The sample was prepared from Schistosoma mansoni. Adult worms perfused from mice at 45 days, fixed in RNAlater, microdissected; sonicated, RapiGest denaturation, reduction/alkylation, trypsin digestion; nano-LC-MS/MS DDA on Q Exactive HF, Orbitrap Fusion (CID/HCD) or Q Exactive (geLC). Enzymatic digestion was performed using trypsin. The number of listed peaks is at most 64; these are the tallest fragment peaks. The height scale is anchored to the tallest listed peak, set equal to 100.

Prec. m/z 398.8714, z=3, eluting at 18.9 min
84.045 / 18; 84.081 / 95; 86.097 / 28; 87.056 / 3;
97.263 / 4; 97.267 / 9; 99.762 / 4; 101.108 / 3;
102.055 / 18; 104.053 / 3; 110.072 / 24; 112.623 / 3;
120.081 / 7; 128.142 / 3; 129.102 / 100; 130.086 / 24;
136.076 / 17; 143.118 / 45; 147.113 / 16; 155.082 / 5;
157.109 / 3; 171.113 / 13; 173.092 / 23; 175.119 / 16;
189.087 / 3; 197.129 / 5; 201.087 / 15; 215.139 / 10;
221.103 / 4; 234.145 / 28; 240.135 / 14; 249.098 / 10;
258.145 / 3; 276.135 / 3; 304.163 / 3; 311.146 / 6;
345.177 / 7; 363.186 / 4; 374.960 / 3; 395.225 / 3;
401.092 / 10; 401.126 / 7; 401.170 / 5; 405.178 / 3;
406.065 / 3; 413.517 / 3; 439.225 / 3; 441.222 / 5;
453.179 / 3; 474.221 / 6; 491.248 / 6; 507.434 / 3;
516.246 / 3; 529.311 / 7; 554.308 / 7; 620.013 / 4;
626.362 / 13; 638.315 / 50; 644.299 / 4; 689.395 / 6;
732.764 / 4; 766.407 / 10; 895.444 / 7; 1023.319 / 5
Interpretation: VAEEKFQESK (99%)
PTMs: none
Error: -0.4 ppm
Share of listed intensity explained: 63%
Backbone bonds with an ion: 8 of 9
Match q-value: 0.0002
Observed mass: 1193.592 Da
Residues the ladder does not order: V1-A2
Peak labels:
84.045 / 18 [imm E-H2O]; 84.081 / 95 [imm K-NH3]; 86.097 / 28 [?]; 87.056 / 3 [?];
97.263 / 4 [?]; 97.267 / 9 [?]; 99.762 / 4 [?]; 101.108 / 3 [imm K];
102.055 / 18 [imm E]; 104.053 / 3 [?]; 110.072 / 24 [?]; 112.623 / 3 [?];
120.081 / 7 [imm F]; 128.142 / 3 [?]; 129.102 / 100 [y(1)-H2O]; 130.086 / 24 [y(1)-NH3];
136.076 / 17 [?]; 143.118 / 45 [a(2)]; 147.113 / 16 [y(1)]; 155.082 / 5 [?];
157.109 / 3 [?]; 171.113 / 13 [b(2)]; 173.092 / 23 [y(3)-H2O²⁺]; 175.119 / 16 [?];
189.087 / 3 [?]; 197.129 / 5 [?]; 201.087 / 15 [?]; 215.139 / 10 [?];
221.103 / 4 [?]; 234.145 / 28 [y(2)]; 240.135 / 14 [?]; 249.098 / 10 [?];
258.145 / 3 [?]; 276.135 / 3 [?]; 304.163 / 3 [?]; 311.146 / 6 [y(5)-NH3²⁺];
345.177 / 7 [y(3)-H2O]; 363.186 / 4 [y(3)]; 374.960 / 3 [?]; 395.225 / 3 [?];
401.092 / 10 [?]; 401.126 / 7 [?]; 401.170 / 5 [?]; 405.178 / 3 [internal FQE];
406.065 / 3 [?]; 413.517 / 3 [?]; 439.225 / 3 [y(7)-H2O²⁺]; 441.222 / 5 [?];
453.179 / 3 [?]; 474.221 / 6 [y(4)-NH3]; 491.248 / 6 [y(4)]; 507.434 / 3 [?];
516.246 / 3 [b(9)-NH3²⁺]; 529.311 / 7 [?]; 554.308 / 7 [?]; 620.013 / 4 [?];
626.362 / 13 [?]; 638.315 / 50 [y(5)]; 644.299 / 4 [?]; 689.395 / 6 [?];
732.764 / 4 [?]; 766.407 / 10 [y(6)]; 895.444 / 7 [y(7)]; 1023.319 / 5 [?]